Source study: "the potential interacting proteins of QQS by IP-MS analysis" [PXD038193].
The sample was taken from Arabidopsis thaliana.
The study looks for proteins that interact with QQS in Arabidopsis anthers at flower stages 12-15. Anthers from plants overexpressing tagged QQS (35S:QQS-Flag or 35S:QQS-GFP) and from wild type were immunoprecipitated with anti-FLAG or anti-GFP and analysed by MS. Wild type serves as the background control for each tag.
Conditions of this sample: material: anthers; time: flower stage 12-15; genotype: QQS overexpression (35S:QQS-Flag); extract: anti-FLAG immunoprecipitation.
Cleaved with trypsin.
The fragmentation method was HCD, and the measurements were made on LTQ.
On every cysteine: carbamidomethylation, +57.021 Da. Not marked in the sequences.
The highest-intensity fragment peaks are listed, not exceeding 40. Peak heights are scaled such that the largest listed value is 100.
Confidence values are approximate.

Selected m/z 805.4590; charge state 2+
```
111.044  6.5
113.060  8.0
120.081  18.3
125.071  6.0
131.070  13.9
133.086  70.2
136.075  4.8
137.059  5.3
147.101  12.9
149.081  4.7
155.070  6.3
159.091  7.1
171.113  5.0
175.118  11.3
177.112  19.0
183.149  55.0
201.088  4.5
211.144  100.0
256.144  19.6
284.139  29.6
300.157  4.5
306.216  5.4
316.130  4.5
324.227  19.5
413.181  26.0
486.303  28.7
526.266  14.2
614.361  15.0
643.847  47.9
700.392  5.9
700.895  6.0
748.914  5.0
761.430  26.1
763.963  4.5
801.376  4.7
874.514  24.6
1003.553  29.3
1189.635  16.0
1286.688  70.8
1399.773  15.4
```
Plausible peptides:
1. IPLPWELFQPTLR: 0.99
Elemental formula: C79H120N18O18 | Matched intensity: 77% | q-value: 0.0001 | Observed mass: 1608.903 Da | Order not fixed by the main ion series: P10-L12
Fragment ions: b2 at 211.144, y10 at 1286.688, a2 at 183.149, y10(2+) at 643.847, int(PW) at 284.139, y8 at 1003.553, y4 at 486.303, y6 at 761.430, int(PWE) at 413.181, y7 at 874.514, int(PW-28) at 256.144, b3 at 324.227, imm(F) at 120.081, y9 at 1189.635, y11 at 1399.773, y5 at 614.361, int(LPWE) at 526.266, y1 at 175.118, imm(W) at 159.091, y11(2+) iso1 at 700.895, y11(2+) at 700.392, b3-18 at 306.216, y12(2+) at 748.914, int(WE) at 316.130